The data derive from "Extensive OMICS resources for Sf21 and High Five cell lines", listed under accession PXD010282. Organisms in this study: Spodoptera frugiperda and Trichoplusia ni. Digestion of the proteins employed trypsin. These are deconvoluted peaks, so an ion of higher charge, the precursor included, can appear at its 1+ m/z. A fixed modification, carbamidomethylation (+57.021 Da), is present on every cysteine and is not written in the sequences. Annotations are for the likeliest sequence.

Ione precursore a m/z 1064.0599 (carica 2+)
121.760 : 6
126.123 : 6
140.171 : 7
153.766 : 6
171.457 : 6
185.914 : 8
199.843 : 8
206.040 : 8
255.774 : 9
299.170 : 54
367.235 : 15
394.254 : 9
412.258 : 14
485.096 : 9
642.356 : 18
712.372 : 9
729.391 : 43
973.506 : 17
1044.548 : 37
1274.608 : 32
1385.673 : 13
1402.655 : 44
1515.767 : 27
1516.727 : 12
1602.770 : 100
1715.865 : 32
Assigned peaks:
642.356 → y5
729.391 → y6
973.506 → y8
1044.548 → y9
1274.608 → y11
1402.655 → y12
1515.767 → y13
1602.770 → y14
1715.865 → y15
299.170 → b3
412.258 → b4
712.372 → y6-NH3
Peptide matches:
  LGQLLSLQDDAMISPELQR (confidence 0.99)
Elemental formula: C91H155N25O31S
Intensity explained: 78%
Backbone bonds with an ion: 10 of 18
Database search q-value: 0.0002
Taxon: Trichoplusia ni
Order not fixed by the main ion series: L1-Q3, M12-I13, P15-R19